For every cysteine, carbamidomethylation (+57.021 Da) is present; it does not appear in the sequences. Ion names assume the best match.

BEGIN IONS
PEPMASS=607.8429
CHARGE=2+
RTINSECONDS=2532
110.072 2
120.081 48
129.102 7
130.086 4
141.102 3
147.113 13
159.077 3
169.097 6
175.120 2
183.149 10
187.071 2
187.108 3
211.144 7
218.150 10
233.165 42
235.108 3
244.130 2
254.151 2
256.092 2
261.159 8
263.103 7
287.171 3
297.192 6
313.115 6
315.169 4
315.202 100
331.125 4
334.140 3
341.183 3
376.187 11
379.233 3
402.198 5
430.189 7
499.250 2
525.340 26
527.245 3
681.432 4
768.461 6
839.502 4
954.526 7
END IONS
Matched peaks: [(120.081, "Imm-F"), (129.102, "y1-H2O+"), (130.086, "y1-NH3+"), (141.102, "int. PA-CO"), (147.113, "y1+"), (159.077, "int. AS"), (169.097, "int. PA"), (183.149, "int. PI-CO"), (187.071, "int. DA"), (211.144, "int. PI"), (218.150, "y2+"), (233.165, "a2+"), (235.108, "int. FD-CO"), (244.130, "int. SGV"), (254.151, "int. GVP"), (261.159, "b2+"), (263.103, "int. FD"), (297.192, "y3-H2O+"), (315.202, "y3+"), (331.125, "int. DASG"), (334.140, "int. FDA"), (341.183, "int. SGVP"), (376.187, "b3+"), (379.233, "int. PIPA"), (525.340, "y5+"), (681.432, "y7+"), (768.461, "y8+"), (839.502, "y9+"), (954.526, "y10+")]
Top candidate: LFDASGVPIPAK
Confidence in the match: firm
Modifications: none; Molecular formula: C57H91N13O16; Monoisotopic mass: 1213.6707 Da; Share of listed intensity explained: 90%; Cleavages seen: 8 of 11; Neutral mass: 1213.671 Da; Order not fixed by the main ion series: L1-F2, G6-V7, P8-I9

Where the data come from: Sample details: run type: standard. Fragmentation | HCD. Sample: chemically synthesised peptides.